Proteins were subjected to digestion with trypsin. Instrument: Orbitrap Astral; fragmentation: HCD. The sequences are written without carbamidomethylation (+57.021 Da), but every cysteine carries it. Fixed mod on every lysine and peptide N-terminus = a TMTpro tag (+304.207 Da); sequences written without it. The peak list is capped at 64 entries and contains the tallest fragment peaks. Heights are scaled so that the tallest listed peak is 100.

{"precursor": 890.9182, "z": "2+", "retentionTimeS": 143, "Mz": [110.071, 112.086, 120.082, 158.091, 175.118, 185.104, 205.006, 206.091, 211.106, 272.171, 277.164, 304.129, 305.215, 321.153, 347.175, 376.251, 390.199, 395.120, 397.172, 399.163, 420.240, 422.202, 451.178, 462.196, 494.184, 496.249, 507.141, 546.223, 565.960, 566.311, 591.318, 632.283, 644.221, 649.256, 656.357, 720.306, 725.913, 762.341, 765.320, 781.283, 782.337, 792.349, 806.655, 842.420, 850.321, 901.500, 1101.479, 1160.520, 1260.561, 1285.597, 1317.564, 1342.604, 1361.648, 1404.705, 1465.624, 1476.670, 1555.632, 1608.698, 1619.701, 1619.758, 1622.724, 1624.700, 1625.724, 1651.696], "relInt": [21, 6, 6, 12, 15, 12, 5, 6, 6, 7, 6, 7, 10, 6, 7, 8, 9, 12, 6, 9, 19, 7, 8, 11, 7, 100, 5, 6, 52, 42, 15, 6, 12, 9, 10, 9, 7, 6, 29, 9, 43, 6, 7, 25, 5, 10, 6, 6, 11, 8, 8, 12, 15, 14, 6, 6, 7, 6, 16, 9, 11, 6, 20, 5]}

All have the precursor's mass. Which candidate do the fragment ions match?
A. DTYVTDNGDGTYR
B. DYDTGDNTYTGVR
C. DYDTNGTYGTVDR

Best fit: A

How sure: 0.99
Peak labels: 112.086: imm(R-17), 158.091: y1-17, 175.118: y1, 305.215: cleaved tag, 321.153: y2-17, 420.240: b1, 422.202: y3-17, 496.249: y4, 656.357: a3, 765.320: y7-17, 782.337: y7, 1260.561: y11, 1285.597: b9, 1342.604: b10